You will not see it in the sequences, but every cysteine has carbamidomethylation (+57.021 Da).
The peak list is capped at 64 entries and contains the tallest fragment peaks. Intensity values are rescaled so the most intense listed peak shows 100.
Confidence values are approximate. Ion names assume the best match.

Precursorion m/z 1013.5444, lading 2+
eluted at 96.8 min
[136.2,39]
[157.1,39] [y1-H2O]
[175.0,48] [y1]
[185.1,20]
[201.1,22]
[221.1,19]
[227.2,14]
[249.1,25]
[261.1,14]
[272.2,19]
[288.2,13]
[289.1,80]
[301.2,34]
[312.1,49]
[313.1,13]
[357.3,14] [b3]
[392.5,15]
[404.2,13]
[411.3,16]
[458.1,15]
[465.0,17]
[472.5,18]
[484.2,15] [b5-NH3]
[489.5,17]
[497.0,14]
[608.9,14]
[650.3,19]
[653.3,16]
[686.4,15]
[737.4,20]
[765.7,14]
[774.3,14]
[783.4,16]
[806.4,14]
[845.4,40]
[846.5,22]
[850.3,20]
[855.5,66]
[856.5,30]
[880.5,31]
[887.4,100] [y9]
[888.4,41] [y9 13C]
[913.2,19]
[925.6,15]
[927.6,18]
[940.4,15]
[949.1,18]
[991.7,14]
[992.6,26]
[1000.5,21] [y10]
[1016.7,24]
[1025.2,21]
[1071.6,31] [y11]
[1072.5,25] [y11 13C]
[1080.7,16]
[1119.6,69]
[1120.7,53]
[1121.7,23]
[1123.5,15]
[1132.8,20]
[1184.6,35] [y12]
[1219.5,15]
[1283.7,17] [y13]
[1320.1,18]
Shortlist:
1. LQDSGIEVLAIPASELGTGR - 0.90
Calculated monoisotopic mass: 2025.0742 Da | Precursor mass error: +0.0 ppm | Backbone bonds with an ion: 7 of 19 | Residues the ladder does not order: L1-D3, S4-E7, P12-G19

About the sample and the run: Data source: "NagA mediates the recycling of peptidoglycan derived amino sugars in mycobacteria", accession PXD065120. The sample analysed here came from Mycolicibacterium smegmatis. Sample conditions: material: whole cells; medium: Middlebrook 7H9; time: mid-exponential phase (OD600 0.8); genotype: nagA deletion mutant. Proteins were proteolysed with trypsin. These spectra were measured on Orbitrap Fusion. The fragment scans are low resolution (about ±0.5 m/z).